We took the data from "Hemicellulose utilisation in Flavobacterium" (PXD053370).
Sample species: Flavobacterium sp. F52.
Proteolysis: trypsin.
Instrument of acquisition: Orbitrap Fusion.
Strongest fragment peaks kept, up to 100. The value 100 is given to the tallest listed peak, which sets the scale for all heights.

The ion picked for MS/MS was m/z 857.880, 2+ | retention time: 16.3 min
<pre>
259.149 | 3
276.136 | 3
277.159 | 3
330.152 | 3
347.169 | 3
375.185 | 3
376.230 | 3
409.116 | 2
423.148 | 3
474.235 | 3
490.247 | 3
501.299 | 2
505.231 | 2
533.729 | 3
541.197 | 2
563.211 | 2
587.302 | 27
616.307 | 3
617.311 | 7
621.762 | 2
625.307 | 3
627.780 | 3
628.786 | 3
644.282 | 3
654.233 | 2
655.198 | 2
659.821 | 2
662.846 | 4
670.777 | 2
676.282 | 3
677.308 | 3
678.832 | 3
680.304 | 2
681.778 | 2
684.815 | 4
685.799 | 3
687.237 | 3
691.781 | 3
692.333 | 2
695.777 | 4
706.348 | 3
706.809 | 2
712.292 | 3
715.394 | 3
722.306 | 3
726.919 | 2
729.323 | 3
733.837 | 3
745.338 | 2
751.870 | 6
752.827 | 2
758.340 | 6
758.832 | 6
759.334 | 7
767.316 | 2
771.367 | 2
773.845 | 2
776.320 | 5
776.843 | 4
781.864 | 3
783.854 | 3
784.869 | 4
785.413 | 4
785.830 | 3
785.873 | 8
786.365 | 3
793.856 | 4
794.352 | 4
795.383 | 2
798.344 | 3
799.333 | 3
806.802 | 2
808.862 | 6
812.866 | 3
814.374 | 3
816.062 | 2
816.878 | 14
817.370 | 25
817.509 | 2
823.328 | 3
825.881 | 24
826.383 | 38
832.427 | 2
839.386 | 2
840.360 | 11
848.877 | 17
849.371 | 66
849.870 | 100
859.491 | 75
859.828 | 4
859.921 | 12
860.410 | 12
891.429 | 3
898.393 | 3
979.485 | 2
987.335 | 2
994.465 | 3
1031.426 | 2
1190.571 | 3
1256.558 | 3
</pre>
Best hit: QAFNNM[Oxidation]M[Oxidation]MKPDVEK (about even); or QAFNNM[Oxidation]MM[Oxidation]KPDVEK (less likely); or QAFNNMM[Oxidation]M[Oxidation]KPDVEK (less likely)
Positional isomers that this scan does not fully resolve.
Ion assignments, taking the likeliest candidate: {"490.247": "y4", "587.302": "y5", "715.394": "y6", "627.780": "y10++", "684.815": "y11++", "758.340": "y12++", "793.856": "y13++", "347.169": "b3", "722.306": "b6", "670.777": "b11++", "676.282": "y11-NH3++", "776.320": "b13-NH3++", "825.881": "precursor-CH4SO++", "848.877": "precursor-H2O++", "849.371": "precursor-NH3++", "794.352": "y13++ iso1", "826.383": "precursor-CH4SO++ iso1", "849.870": "precursor-NH3++ iso1"}